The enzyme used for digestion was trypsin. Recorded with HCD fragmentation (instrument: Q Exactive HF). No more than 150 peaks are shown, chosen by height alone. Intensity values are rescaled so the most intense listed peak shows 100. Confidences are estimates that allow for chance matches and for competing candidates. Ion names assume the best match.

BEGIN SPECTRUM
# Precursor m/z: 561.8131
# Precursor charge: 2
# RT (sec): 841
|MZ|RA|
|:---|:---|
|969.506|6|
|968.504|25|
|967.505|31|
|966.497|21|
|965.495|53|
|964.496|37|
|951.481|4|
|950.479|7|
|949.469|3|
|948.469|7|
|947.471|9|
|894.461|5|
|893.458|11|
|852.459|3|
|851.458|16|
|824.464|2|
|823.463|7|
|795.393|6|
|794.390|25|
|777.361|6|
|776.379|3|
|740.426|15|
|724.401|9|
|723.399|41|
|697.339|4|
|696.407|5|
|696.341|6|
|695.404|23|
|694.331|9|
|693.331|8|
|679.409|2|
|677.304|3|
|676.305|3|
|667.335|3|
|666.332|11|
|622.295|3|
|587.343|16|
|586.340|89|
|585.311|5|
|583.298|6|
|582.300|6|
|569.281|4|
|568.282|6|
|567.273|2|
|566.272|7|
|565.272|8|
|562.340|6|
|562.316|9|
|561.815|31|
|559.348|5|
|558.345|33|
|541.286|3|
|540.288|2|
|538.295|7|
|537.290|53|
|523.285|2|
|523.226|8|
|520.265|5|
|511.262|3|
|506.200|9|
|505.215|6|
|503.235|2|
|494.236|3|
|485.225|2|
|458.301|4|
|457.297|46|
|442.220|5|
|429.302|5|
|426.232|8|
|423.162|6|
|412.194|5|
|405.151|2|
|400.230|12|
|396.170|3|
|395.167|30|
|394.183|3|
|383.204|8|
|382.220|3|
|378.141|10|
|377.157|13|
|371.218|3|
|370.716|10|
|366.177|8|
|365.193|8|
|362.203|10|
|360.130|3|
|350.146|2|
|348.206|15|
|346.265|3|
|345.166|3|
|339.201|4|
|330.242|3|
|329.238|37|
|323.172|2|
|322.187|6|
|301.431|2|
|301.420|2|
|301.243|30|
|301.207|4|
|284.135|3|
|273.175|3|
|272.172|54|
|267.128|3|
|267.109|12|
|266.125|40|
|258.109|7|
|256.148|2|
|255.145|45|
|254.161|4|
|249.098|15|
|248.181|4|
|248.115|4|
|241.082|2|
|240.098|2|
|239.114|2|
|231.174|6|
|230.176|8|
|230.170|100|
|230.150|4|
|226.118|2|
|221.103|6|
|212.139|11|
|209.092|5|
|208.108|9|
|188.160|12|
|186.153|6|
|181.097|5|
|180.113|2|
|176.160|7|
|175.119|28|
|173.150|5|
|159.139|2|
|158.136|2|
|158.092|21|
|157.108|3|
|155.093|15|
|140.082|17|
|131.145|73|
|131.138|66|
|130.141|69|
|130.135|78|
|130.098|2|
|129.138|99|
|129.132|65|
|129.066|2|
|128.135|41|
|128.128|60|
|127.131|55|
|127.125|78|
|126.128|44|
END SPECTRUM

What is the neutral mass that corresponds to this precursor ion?
Mass (neutral) 1121.612 Da, computed as (m/z − 1.00728) × 2.

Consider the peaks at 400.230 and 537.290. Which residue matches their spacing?
The interval measures 137.060 and matches histidine (H), residue mass 137.059.

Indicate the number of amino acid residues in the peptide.
It contains 7 residues.

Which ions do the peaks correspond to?
126.128 tag reporter, 127.125 tag reporter, 127.131 tag reporter, 128.128 tag reporter, 128.135 tag reporter, 129.132 tag reporter, 129.138 tag reporter, 130.135 tag reporter, 130.141 tag reporter, 131.138 tag reporter, 131.145 tag reporter, 157.108 y1-H2O, 158.092 y1-NH3, 175.119 y1, 226.118 internal-QP, 230.170 tag ion, 231.174 tag ion iso1, 239.114 internal-EH-CO, 240.098 internal-QE-H2O, 249.098 internal-EH-H2O, 254.161 y2-H2O, 255.145 y2-NH3, 256.148 y2-NH3 iso1, 258.109 internal-QE, 266.125 internal-HQ, 267.109 internal-EH, 267.128 internal-HQ iso1, 272.172 y2, 273.175 y2 iso1, 301.243 a1, 329.238 b1, 330.242 b1 iso1, 362.203 b4++, 377.157 internal-QEH-H2O, 382.220 y3-H2O, 383.204 y3-NH3, 395.167 internal-QEH, 396.170 internal-QEH iso1, 400.230 y3, 426.232 b5++, 429.302 a2, 457.297 b2, 458.301 b2 iso1, 520.265 y4-NH3, 523.226 internal-QEHQ, 537.290 y4, 538.295 y4 iso1, 558.345 a3, 559.348 a3 iso1, 561.815 prec++, 562.316 prec++ iso1, 586.340 b3, 587.343 b3 iso1, 666.332 y5, 667.335 y5 iso1, 695.404 a4, 696.407 a4 iso1, 723.399 b4, 724.401 b4 iso1, 776.379 y6-H2O, 777.361 y6-NH3, 794.390 y6, 795.393 y6 iso1, 823.463 a5, 824.464 a5 iso1, 851.458 b5, 852.459 b5 iso1

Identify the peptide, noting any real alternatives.
* [TMT6plex]-VQEHQPR (confidence 0.99)

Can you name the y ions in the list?
y1, y2, y3, y4, y5 and y6.